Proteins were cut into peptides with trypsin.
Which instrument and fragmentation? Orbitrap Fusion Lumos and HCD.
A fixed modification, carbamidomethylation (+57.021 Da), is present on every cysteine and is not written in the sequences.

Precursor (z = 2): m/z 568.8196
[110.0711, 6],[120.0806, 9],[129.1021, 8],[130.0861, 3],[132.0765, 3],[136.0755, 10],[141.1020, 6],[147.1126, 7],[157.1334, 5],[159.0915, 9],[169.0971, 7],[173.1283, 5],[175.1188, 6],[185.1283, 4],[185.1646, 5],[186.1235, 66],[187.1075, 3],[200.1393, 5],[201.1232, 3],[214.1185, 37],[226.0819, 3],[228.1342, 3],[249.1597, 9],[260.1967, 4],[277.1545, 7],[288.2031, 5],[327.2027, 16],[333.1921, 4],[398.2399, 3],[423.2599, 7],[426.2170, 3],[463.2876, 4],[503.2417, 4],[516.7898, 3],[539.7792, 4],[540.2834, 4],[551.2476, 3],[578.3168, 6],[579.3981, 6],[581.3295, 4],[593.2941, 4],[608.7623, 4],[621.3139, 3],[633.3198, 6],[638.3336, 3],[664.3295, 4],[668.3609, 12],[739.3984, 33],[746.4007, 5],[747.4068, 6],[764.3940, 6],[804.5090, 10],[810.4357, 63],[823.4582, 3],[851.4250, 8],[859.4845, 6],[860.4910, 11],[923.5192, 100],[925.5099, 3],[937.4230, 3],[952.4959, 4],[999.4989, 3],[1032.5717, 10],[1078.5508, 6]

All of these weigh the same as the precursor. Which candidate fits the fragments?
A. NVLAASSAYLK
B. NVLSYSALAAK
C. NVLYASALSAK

A
Series b and y, matched ions: 11 for A, 6 for B and 5 for C.

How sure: 0.99
Assigned peaks: 147.1126 (y1+ +K) | 260.1967 (y2+ +L) | 423.2599 (y3+ +Y) | 581.3295 (y5+ +SA) | 668.3609 (y6+ +S) | 739.3984 (y7+ +A) | 810.4357 (y8+ +A) | 923.5192 (y9+ +L) | 214.1185 (b2+ +NV) | 327.2027 (b3+ +L) | 398.2399 (b4+ +A) | 129.1021 (y1-H2O+) | 130.0861 (y1-NH3+) | 186.1235 (a2+) | 157.1334 (internal-LA-CO) | 185.1283 (internal-LA) | 249.1597 (internal-YL-CO) | 277.1545 (internal-YL) | 136.0755 (Imm-Y)